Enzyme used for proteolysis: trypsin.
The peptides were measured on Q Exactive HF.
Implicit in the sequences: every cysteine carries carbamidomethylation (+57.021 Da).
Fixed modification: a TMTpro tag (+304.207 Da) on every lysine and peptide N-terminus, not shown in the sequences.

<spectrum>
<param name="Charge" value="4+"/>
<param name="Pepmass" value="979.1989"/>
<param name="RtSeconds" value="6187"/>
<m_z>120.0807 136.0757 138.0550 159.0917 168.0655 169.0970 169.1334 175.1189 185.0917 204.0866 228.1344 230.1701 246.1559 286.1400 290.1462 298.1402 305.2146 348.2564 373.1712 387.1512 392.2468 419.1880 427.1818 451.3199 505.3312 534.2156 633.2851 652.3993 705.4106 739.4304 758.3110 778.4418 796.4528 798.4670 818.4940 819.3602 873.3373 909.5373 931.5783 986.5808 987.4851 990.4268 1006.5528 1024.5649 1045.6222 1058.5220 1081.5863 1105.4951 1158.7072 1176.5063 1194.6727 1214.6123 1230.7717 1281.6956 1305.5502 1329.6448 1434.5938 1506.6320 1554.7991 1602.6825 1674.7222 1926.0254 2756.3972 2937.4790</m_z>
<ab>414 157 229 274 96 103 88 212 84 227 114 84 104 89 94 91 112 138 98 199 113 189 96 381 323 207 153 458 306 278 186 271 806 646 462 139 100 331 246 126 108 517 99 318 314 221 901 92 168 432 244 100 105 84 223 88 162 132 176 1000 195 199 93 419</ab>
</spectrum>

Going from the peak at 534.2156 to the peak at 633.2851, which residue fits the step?
Observed 99.0695, residue mass 99.0684, matched to valine (V).

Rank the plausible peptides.
SIFSGIDGLSSADPSSDWNAPAEEWGNWVDEDR
Est. probability: 99%
Competing matches: none close

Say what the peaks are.
175.1189 = y1, 290.1462 = y2, 419.1880 = y3, 534.2156 = y4, 633.2851 = y5, 819.3602 = y6, 990.4268 = y8, 1176.5063 = y9, 1305.5502 = y10, 1434.5938 = y11, 1602.6825 = y13, 392.2468 = b1, 505.3312 = b2, 652.3993 = b3, 739.4304 = b4, 796.4528 = b5, 909.5373 = b6, 1024.5649 = b7, 1081.5863 = b8, 1194.6727 = b9, 1281.6956 = b10, 1554.7991 = b13, 778.4418 = b5-H2O, 1006.5528 = b7-H2O, 169.0970 = internal AP, 185.0917 = internal PS, 286.1400 = internal GID, 298.1402 = internal PAE, 373.1712 = internal SGID, 387.1512 = internal DPSS, 427.1818 = internal PAEE, 120.0807 = Imm-F, 159.0917 = Imm-W, 305.2146 = intact tag

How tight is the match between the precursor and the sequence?
The m/z should be 979.1992 in theory, so the error is -0.3 ppm.